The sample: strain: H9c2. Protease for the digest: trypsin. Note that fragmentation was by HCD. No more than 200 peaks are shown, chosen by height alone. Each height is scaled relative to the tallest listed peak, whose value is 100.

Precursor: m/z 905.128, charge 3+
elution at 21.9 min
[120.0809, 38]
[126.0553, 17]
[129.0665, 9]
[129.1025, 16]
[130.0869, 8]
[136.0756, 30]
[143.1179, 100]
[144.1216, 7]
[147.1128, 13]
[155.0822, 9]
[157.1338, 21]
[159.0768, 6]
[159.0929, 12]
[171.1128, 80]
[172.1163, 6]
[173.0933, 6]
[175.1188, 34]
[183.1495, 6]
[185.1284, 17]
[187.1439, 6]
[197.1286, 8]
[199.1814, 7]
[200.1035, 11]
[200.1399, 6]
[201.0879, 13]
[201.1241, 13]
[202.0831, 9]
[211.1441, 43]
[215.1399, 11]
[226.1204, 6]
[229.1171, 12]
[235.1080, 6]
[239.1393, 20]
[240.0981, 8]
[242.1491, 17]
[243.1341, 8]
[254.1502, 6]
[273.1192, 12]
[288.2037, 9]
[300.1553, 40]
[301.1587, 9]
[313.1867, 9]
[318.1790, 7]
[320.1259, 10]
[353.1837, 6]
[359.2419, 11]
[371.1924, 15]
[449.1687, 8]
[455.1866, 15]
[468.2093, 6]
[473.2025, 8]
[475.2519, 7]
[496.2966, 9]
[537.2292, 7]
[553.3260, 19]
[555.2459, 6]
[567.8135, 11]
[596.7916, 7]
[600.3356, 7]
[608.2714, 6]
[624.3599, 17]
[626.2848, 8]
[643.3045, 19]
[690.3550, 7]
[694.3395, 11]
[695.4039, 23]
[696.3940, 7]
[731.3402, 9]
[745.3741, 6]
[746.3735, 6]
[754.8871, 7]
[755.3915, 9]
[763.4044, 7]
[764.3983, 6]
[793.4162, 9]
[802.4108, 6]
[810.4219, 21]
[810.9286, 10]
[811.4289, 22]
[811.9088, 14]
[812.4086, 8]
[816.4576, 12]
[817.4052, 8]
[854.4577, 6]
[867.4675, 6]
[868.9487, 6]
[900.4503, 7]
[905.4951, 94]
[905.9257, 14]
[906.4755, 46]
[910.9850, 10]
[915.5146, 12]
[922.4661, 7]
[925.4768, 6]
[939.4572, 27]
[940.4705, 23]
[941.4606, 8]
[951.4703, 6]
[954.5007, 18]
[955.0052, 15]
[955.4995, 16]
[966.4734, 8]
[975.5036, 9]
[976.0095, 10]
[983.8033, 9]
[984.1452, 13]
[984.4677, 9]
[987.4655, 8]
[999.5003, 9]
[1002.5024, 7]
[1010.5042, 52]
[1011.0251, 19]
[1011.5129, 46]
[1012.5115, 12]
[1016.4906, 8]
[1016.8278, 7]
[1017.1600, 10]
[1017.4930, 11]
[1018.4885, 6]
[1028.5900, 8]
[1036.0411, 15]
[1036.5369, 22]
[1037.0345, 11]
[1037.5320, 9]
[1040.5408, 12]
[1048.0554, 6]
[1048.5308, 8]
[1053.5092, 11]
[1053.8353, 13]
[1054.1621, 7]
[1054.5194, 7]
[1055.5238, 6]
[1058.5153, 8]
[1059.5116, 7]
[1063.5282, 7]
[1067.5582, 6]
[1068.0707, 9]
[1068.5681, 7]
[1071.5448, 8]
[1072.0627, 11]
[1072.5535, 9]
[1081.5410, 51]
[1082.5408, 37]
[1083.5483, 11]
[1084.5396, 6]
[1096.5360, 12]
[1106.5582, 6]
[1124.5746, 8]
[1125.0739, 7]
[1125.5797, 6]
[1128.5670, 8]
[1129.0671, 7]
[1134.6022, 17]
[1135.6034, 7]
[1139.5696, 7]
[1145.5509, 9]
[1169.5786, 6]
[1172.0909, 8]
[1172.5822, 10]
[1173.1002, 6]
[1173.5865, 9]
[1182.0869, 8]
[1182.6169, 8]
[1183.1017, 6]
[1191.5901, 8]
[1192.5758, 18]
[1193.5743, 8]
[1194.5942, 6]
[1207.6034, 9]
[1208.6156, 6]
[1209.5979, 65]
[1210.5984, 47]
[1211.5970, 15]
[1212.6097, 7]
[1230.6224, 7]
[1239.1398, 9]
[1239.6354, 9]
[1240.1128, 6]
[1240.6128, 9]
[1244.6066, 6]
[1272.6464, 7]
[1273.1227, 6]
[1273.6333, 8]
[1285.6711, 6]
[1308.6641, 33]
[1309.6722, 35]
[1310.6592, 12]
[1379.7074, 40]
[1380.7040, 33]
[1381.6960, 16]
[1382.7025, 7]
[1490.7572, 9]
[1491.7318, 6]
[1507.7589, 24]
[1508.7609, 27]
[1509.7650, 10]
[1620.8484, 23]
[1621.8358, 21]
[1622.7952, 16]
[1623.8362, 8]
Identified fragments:
mz,ion
175.12,y1 +R
288.20,y2 +L
359.24,y3 +A
496.30,y4 +H
553.33,y5 +G
624.36,y6 +A
695.40,y7 +A
810.42,y8 +D
939.46,y9 +E
1010.50,y10 +A
1081.54,y11 +A
1209.60,y12 +Q
1308.66,y13 +V
1379.71,y14 +A
690.36,y14²⁺
1507.76,y15 +Q
1620.85,y16 +L
867.47,y17²⁺ +I
910.99,y18²⁺ +S
954.50,y19²⁺ +S
1036.04,y20²⁺ +Y
1071.54,y21²⁺ +A
1128.57,y22²⁺ +N
1172.09,y23²⁺ +S
1207.60,y24²⁺ +A
171.11,b2 +AV
300.16,b3 +E
371.19,b4 +A
643.30,b7 +SNA
1063.53,y11-H2O
1191.59,y12-H2O
1192.58,y12-NH3
596.79,y12-NH3²⁺
745.37,y15-H2O²⁺
802.41,y16-NH3²⁺
353.18,b4-H2O
555.25,b6-NH3
626.28,b7-NH3
143.12,a2
129.07,AG internal
157.13,AL-CO internal
159.08,AS internal
173.09,EA-CO internal
185.13,AL internal
200.10,QA internal
201.09,EA internal
201.12,SI internal
202.08,SN internal
229.12,VE internal
235.11,AY internal
242.15,LQ internal
273.12,ASN internal
313.19,LQA internal
136.08,imm. Y
144.12,a2 iso1
172.12,b2 iso1
301.16,b3 iso1
811.43,y8 iso1
955.01,y19²⁺ iso1
955.50,y19²⁺ iso2
1011.51,y10 iso1
1012.51,y10 iso2
1036.54,y20²⁺ iso1
1037.03,y20²⁺ iso2
1037.53,y20²⁺ iso3
1082.54,y11 iso1
1083.55,y11 iso2
1129.07,y22²⁺ iso1
1193.57,y12-NH3 iso1
1210.60,y12 iso1
1211.60,y12 iso2
1212.61,y12 iso3
1309.67,y13 iso1
1380.70,y14 iso1
1381.70,y14 iso2
1382.70,y14 iso3
1508.76,y15 iso1
1509.77,y15 iso2
Candidates: {"AVEASNAYSSILQAVQAAEDAAGHALR": 0.99}
PTMs: none | Calculated mass: 2712.3467 Da | Intensity explained: 54% | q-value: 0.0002 | Residues whose order the peaks leave open: A1-V2